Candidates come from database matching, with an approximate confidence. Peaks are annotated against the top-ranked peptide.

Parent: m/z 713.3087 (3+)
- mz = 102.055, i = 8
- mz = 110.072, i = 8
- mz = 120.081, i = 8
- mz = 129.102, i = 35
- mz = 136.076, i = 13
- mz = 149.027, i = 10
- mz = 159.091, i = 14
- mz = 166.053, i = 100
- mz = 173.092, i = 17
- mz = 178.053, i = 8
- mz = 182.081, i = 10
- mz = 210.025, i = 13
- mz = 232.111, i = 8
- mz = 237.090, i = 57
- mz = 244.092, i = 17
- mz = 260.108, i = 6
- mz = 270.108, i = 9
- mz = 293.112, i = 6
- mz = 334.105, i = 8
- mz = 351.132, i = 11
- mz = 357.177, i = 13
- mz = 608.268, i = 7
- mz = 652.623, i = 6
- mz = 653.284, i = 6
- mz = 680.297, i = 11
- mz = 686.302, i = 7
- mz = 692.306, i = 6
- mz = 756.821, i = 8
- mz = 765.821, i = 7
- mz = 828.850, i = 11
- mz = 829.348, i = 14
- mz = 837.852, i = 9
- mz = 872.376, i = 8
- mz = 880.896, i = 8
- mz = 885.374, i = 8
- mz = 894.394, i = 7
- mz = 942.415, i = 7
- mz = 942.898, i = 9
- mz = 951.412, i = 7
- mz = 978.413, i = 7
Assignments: y1 +M[Oxidation] at 166.053, y2 +A at 237.090, y3 +N at 351.132, y6 +SGL at 608.268, b2 +QD at 244.092, b3 +I at 357.177, b12^2 at 765.821, b14^2 +SG at 837.852, b15^2 +L at 894.394, b16^2 +N at 951.412, y2-CH4SO at 173.092, y3-NH3 at 334.105, b11-H2O^2 at 692.306, b12-H2O^2 at 756.821, b14-H2O^2 at 828.850, b14-NH3^2 at 829.348, b16-H2O^2 at 942.415, b16-NH3^2 at 942.898, b17-NH3^2 at 978.413, imm. E at 102.055, imm. W at 159.091
Proposed peptide: QDIKKPDC[Carbamidomethyl]DDWESGLNAM[Oxidation]
Reliability: 90%
Calculated mass: 2136.9092 Da
Error: -2.3 ppm
Bond coverage: 7 of 17
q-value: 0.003
Organism: Homo sapiens
Neutral mass: 2136.904 Da
Order not fixed by the main ion series: Q1-D2, K4-E12, S13-G14

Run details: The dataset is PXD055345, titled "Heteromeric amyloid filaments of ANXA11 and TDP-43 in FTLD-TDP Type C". The sample derives from Homo sapiens. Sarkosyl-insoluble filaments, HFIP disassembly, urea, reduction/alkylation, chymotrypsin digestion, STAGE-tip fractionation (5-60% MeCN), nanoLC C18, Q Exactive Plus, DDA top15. Experimental condition: material: prefrontal cortex, sarkosyl-insoluble filament extract; clinical group: FTLD-TDP type C; extract: sarkosyl-insoluble, chymotrypsin digest; fraction: 1. Enzymatic digestion was performed using chymotrypsin. Which instrument and fragmentation? Q Exactive Plus and HCD.